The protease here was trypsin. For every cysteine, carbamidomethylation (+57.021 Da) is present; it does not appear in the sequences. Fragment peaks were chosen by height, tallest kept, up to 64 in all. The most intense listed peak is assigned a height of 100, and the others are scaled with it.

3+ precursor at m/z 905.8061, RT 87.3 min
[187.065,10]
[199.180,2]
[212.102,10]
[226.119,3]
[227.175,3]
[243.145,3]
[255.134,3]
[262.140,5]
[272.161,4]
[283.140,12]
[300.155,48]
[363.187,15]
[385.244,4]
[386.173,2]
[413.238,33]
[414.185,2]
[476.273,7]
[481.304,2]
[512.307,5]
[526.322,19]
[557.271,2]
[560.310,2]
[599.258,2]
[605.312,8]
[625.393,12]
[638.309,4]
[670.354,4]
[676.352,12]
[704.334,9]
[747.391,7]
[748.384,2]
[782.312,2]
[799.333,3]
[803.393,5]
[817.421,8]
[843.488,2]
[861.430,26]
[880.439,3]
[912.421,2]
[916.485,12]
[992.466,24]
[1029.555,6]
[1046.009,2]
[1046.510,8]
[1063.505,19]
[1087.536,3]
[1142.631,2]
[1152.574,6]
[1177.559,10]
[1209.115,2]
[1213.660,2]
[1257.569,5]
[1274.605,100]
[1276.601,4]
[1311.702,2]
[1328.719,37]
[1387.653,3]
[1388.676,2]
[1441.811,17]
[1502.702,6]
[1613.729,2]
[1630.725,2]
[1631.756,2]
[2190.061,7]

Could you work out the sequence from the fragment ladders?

Precursor m/z 905.8061, charge 3+, neutral mass 2714.396 Da.

y ladder (C-terminus first), start = water + proton (19.018):
y2 262.140: +243.122 = a gap that may be D + K, or R + S (this step gives no order)
y3 363.187: +101.047 = T
y4 476.273: +113.086 = L/I
y5 605.312: +129.039 = E
y6 676.352: +71.040 = A
y7 747.391: +71.039 = A
y8 861.430: +114.039 = N
y9 992.466: +131.036 = M
y10 1063.505: +71.039 = A
y11 1177.559: +114.054 = N
y12 1274.605: +97.046 = P
y14 1502.702: +228.097 = a gap that may be D + L/I, or E + V, or M + P, or N + N (this step gives no order)
y? 2190.061: +687.359 = an open gap
Last y ion to whole peptide (MH+): 525.34 = an open gap

Starting from a proton (1.007), the b series reads from the N-terminus:
b? 300.155: +299.148 = a gap that may be L/I + W (this step gives no order)
b? 413.238: +113.083 = L/I
b? 526.322: +113.084 = L/I
b? 625.393: +99.071 = V
b? 843.488: +218.095 = a gap that may be A + F (this step gives no order)
b? 1328.719: +485.231 = an open gap
b? 1441.811: +113.092 = L/I

b 843.488 plus y 1502.702 differs from the neutral mass plus two protons by 370.22 = an open gap
b 1328.719 plus y 1502.702 differs from the neutral mass plus two protons by 115.01 = D

Together the steps give [299.148 Da]LLV[218.095 Da][370.22 Da]DLPNAMNAAELT[243.122 Da], with each open stretch written as its mass. Any L could be I.

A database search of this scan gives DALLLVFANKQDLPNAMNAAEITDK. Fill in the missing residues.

- DAL: calculated 299.148, observed 299.148
- FA: calculated 218.106, observed 218.095
- NKQ: calculated 370.196, observed 370.22
- DK: calculated 243.122, observed 243.122
Calculated mass 2714.395 Da; observed 2714.396 Da.

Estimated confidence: high
Fragment annotation: 262.140 (y2) | 363.187 (y3) | 476.273 (y4) | 605.312 (y5) | 676.352 (y6) | 747.391 (y7) | 861.430 (y8) | 992.466 (y9) | 1063.505 (y10) | 1177.559 (y11) | 1274.605 (y12) | 1502.702 (y14) | 1046.009 (y19(2+)) | 2190.061 (y20) | 300.155 (b3) | 413.238 (b4) | 526.322 (b5) | 625.393 (b6) | 843.488 (b8) | 1328.719 (b12) | 1441.811 (b13) | 1257.569 (y12-NH3) | 1613.729 (y15-NH3) | 1311.702 (b12-NH3) | 272.161 (a3) | 385.244 (a4) | 199.180 (internal LL-CO) | 212.102 (internal PN) | 227.175 (internal LL) | 243.145 (internal NK) | 283.140 (internal PNA) | 599.258 (internal PNAMNA)